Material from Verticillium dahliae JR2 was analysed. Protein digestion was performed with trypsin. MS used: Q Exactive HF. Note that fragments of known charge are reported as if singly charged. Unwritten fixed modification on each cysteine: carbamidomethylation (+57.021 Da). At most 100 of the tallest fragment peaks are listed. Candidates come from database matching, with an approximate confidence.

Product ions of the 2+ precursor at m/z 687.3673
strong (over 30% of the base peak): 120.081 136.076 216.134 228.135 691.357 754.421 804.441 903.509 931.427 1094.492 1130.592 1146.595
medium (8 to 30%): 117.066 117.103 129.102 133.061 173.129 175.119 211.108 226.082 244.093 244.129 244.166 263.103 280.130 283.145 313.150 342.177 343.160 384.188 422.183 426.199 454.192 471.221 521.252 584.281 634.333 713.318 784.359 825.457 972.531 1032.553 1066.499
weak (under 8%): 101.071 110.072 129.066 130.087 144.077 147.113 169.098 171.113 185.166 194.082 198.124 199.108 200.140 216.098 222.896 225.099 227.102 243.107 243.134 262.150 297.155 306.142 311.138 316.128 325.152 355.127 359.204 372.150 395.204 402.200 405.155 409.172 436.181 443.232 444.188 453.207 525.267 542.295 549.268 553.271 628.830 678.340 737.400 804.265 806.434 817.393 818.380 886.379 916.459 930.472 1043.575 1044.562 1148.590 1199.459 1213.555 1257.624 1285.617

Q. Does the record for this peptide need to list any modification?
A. No modifications to list.

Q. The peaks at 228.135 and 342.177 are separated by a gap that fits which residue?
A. The peaks are 114.042 apart, matching asparagine (N) with residue mass 114.043.

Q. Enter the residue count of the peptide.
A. The peptide has 12 residues.

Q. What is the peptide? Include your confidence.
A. VQNEVLGIVCSR (0.99)

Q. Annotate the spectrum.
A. 175.119 [y1] | 262.150 [y2] | 422.183 [y3] | 521.252 [y4] | 634.333 [y5] | 691.357 [y6] | 804.441 [y7] | 903.509 [y8] | 1032.553 [y9] | 1146.595 [y10] | 228.135 [b2] | 342.177 [b3] | 471.221 [b4] | 405.155 [y3-NH3] | 1257.624 [y11-NH3] | 628.830 [y11-H2O++] | 211.108 [b2-NH3] | 325.152 [b3-NH3] | 453.207 [b4-H2O] | 454.192 [b4-NH3] | 200.140 [a2] | 343.160 [int NEV] | 372.150 [int QNE] | 101.071 [imm. Q]

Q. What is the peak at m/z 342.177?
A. m/z 342.177 is assigned as b3, that is, the first 3 residues (VQN), charge 1+.